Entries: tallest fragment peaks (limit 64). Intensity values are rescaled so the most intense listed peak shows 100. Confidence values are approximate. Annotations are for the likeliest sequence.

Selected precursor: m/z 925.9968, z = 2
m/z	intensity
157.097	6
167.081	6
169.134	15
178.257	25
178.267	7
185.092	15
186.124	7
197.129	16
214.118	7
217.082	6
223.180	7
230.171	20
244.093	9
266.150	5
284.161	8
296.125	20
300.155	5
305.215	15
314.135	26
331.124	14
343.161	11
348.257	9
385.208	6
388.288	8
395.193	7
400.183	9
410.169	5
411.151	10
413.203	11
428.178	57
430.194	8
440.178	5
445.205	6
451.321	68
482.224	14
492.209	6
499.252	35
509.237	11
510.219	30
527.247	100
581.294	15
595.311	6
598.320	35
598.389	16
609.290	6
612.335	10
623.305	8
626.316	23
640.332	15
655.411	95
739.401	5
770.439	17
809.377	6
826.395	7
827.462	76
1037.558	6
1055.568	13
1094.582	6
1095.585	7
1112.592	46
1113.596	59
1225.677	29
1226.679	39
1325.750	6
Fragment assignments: {"y1": 451.321, "y2": 598.389, "y3": 655.411, "y4": 770.439, "y5": 827.462, "y7": 1055.568, "y8": 1112.592, "y9": 1225.677, "b2": 197.129, "b3": 284.161, "b4": 413.203, "b5": 527.247, "b6": 626.316, "b7": 739.401, "y7-H2O": 1037.558, "y8-H2O": 1094.582, "b3-H2O": 266.150, "b4-H2O": 395.193, "b5-H2O": 509.237, "b5-NH3": 510.219, "b6-NH3": 609.290, "a2": 169.134, "a4": 385.208, "a5": 499.252, "a6": 598.320, "VG internal": 157.097, "PS-H2O internal": 167.081, "PS internal": 185.092, "NV-CO internal": 186.124, "NV internal": 214.118, "SE internal": 217.082, "EN internal": 244.093, "PSE-H2O internal": 296.125, "LGE internal": 300.155, "PSE internal": 314.135, "SEN internal": 331.124, "ENV internal": 343.161, "PSEN internal": 428.178, "SENV internal": 430.194, "PSENVL internal": 640.332, "tag ion": 305.215, "y8-H2O M+1": 1095.585, "y8 M+1": 1113.596, "y9 M+1": 1226.679}
Peptide candidates: {"VPSENVLGEVGDGFK[+304.2071]": "near certain, 99%"}
Formula: C76[13C]7H132N18[15N]2O27 | Calculated mass: 1849.9746 Da | Precursor mass error: +2.4 ppm | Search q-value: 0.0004 | Protein's organism: Mus musculus | Precursor neutral mass: 1849.979 Da | Order taken from the database: V1-P2, E9-V10

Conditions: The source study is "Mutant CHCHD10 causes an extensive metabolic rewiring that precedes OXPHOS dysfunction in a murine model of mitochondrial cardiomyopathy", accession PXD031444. Sampled organism(s): Mus musculus. Recorded for this sample: material: heart. The proteins were cleaved with trypsin. The instrument was Orbitrap Fusion Lumos, and the fragmentation method was HCD.